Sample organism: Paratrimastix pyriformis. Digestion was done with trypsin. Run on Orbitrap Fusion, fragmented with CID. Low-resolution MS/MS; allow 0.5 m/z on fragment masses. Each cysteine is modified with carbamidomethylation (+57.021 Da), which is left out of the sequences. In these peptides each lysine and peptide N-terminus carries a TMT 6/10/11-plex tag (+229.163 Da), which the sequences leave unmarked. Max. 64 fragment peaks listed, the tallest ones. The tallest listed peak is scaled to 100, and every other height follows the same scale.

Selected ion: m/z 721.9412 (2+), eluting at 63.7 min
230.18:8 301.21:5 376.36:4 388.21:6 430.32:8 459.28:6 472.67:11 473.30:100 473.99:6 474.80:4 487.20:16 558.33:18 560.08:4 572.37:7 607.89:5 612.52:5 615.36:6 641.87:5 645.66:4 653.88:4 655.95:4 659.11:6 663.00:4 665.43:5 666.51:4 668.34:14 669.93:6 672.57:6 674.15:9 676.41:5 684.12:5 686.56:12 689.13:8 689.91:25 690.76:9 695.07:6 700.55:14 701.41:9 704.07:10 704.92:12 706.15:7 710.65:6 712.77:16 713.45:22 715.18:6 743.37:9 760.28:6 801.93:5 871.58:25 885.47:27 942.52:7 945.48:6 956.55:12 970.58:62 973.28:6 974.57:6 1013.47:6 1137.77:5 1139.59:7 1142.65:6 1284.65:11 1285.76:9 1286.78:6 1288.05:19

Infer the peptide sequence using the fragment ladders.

For precursor m/z 721.9412 and charge 2+: neutral mass 1441.868 Da.

y ions, from the C-terminus, starting at water plus a proton (19.018):
y1 376.36: +357.34 = K(+229.16)
y2 473.30: +96.94 = P
y3 572.37: +99.07 = V
y4 700.55: +128.18 = Q
y6 885.47: +184.92 = tentatively A + N, or G + Q, order unknown
y7 956.55: +71.08 = A
y? 1142.65: +186.10 = tentatively W, or A + D, or E + G, or S + V, order unknown
Last y -> MH+ (whole peptide): 300.23 = A with the terminal +229.16

In the b series, reading runs from the N-terminus and begins at a proton (1.007):
b1 301.21: +300.20 = A with the terminal +229.16
b2 388.21: +87.00 = S
b3 487.20: +98.99 = V
b4 558.33: +71.13 = A
b5 615.36: +57.03 = G
b6 743.37: +128.01 = Q
b7 871.58: +128.21 = Q
b8 970.58: +99.00 = V
What remains between the final b ion and the whole peptide (MH+, less water)? 454.28 = tentatively K(+229.16) + P, order unknown

Match = ASVAGQQVPK, mass (calc.) = 1441.866 Da.

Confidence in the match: secure, 99%
Ions assigned:
y1	376.36
y2	473.30
y3	572.37
y4	700.55
y6	885.47
y7	956.55
y9	1142.65
b1	301.21
b2	388.21
b3	487.20
b4	558.33
b5	615.36
b6	743.37
b7	871.58
b8	970.58
a3	459.28
a8	942.52
parent-H2O 2+	712.77